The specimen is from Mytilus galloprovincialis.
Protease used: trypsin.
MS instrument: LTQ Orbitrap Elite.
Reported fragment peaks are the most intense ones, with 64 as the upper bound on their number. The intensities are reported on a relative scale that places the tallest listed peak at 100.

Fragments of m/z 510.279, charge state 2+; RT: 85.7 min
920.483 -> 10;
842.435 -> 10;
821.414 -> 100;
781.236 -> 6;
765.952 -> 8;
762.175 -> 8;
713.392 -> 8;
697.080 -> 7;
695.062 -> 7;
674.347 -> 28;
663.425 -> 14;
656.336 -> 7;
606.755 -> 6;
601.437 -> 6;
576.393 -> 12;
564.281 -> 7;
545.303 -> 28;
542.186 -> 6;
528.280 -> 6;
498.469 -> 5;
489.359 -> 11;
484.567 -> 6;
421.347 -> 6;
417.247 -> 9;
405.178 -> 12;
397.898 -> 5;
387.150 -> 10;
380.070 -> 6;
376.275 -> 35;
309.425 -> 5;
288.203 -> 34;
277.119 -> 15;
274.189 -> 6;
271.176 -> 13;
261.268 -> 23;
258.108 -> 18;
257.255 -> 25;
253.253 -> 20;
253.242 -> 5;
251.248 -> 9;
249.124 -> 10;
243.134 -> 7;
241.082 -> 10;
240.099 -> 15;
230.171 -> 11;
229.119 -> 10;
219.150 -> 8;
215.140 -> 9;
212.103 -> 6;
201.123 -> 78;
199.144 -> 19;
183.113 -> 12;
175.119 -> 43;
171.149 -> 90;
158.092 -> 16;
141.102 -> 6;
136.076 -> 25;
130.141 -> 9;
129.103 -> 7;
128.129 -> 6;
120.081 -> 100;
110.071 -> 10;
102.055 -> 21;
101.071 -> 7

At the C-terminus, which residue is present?
R = arginine.

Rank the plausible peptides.
VVFEQELR
Posterior probability: 99%

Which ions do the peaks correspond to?
175.119 is y1 | 288.203 is y2 | 417.247 is y3 | 545.303 is y4 | 674.347 is y5 | 821.414 is y6 | 920.483 is y7 | 199.144 is b2 | 158.092 is y1-NH3 | 271.176 is y2-NH3 | 528.280 is y4-NH3 | 656.336 is y5-H2O | 171.149 is a2 | 215.140 is internal EL-CO | 240.099 is internal EQ-H2O | 243.134 is internal EL | 249.124 is internal FE-CO | 258.108 is internal EQ | 277.119 is internal FE | 387.150 is internal EQE | 405.178 is internal FEQ | 101.071 is imm. Q | 102.055 is imm. E | 120.081 is imm. F

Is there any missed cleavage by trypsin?
None present.

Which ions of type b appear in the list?
b2.

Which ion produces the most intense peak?
m/z 821.414: y6, the last 6 residues (FEQELR), charge 1+.